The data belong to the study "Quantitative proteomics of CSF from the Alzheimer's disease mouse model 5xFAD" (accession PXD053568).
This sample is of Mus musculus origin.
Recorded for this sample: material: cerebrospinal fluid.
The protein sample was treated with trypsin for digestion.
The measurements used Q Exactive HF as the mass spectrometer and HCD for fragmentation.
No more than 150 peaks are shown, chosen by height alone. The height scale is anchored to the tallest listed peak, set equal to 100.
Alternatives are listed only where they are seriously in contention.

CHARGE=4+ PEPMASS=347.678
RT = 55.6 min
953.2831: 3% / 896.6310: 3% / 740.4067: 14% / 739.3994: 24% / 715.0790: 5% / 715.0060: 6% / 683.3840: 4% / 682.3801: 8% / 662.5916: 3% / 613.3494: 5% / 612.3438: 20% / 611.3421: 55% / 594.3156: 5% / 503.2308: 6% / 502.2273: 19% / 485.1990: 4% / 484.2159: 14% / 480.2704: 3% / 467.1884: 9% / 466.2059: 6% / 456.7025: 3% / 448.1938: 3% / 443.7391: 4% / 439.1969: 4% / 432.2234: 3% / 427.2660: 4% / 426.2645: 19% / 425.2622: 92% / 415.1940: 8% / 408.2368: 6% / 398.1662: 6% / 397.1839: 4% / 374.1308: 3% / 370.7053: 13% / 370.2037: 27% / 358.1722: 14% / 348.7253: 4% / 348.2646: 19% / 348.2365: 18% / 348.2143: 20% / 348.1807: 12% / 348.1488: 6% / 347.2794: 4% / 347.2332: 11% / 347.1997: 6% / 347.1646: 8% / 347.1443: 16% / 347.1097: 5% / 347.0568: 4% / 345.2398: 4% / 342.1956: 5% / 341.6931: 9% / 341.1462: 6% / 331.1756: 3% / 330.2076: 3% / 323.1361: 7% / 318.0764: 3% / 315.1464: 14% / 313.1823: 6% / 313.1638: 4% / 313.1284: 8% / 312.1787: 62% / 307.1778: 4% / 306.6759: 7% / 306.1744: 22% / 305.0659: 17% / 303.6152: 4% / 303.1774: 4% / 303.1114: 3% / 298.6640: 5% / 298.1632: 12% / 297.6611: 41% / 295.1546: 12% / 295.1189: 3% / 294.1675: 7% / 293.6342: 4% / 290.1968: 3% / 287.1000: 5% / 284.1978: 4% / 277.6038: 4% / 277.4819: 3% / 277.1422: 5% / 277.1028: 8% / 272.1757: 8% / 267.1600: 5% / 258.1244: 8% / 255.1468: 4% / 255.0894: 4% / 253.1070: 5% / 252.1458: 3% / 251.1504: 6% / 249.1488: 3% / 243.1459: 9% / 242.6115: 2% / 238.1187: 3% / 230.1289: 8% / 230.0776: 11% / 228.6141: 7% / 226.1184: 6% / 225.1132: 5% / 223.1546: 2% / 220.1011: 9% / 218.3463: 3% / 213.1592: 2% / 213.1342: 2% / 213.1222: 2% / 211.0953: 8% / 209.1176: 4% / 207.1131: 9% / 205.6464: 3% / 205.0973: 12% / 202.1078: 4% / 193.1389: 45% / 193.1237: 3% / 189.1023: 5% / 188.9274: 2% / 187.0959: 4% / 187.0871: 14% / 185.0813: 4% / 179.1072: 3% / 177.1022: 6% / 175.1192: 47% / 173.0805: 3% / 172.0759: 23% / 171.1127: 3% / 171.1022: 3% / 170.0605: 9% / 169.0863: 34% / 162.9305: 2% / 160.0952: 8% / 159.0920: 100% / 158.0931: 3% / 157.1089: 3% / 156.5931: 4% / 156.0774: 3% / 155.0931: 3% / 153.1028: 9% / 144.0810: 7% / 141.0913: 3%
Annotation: 175.1192 = y1, 312.1787 = y2, 156.5931 = y2^2, 425.2622 = y3, 213.1342 = y3^2, 611.3421 = y4, 306.1744 = y4^2, 682.3801 = y5, 341.6931 = y5^2, 739.3994 = y6, 370.2037 = y6^2, 443.7391 = y7^2, 243.1459 = b2, 358.1722 = b3, 415.1940 = b4, 502.2273 = b5, 157.1089 = y1-H2O, 158.0931 = y1-NH3, 294.1675 = y2-H2O, 295.1546 = y2-NH3, 408.2368 = y3-NH3, 594.3156 = y4-NH3, 297.6611 = y4-NH3^2, 226.1184 = b2-NH3, 341.1462 = b3-NH3, 397.1839 = b4-H2O, 398.1662 = b4-NH3, 484.2159 = b5-H2O, 485.1990 = b5-NH3, 242.6115 = b5-H2O^2, 177.1022 = internal FG-CO, 205.0973 = internal FG, 223.1546 = internal LH-CO, 230.0776 = internal ND, 230.1289 = internal AW-CO, 251.1504 = internal LH, 258.1244 = internal AW, 287.1000 = internal NDG, 315.1464 = internal GAW, 374.1308 = internal NDGS, 159.0920 = immonium W, 160.0952 = immonium W+i, 298.1632 = y4-NH3^2+i, 298.6640 = y4-NH3^2+2i, 306.6759 = y4^2+i, 307.1778 = y4^2+2i, 313.1823 = y2+i, 342.1956 = y5^2+i, 370.7053 = y6^2+i, 426.2645 = y3+i, 427.2660 = y3+2i, 503.2308 = b5+i, 612.3438 = y4+i, 613.3494 = y4+2i, 683.3840 = y5+i, 740.4067 = y6+i
Match: KNDGSFGAWLHR
Posterior probability: 0.99
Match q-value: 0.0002
Protein: Complement C4-B (C4b, P01029)
Position in protein: 1057-1068
Taxon: Mus musculus
Order not fixed by the main ion series: K1-N2